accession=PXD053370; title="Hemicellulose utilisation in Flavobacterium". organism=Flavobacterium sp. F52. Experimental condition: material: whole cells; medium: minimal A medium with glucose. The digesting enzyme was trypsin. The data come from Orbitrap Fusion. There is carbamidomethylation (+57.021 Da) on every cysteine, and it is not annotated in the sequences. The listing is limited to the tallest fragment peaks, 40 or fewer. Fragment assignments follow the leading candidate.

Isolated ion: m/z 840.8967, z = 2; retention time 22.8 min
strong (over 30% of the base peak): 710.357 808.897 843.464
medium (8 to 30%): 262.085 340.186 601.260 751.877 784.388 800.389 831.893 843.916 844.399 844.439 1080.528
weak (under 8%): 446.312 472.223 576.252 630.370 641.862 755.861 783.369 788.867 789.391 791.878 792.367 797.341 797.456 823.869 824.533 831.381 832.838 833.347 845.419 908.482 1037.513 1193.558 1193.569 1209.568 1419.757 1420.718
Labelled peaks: 908.482 is y8 | 1080.528 is y10 | 1209.568 is y11 | 710.357 is y13++ | 262.085 is b2 | 472.223 is b4 | 601.260 is b5 | 808.897 is p-CH4SO++ | 831.893 is p-H2O++ | 340.186 is int(PLE)
Best candidate: NM(ox)PLEGDSNFDGLKK
Assignment confidence: 90%
Not ruled out: none in contention
Modifications: oxidation on M2; Formula: C71H113N19O26S; Calculated mass: 1679.7825 Da; Protein: D-isomer specific 2-hydroxyacid dehydrogenase (NU08_3913, A0A444VTN4); Location: 122-136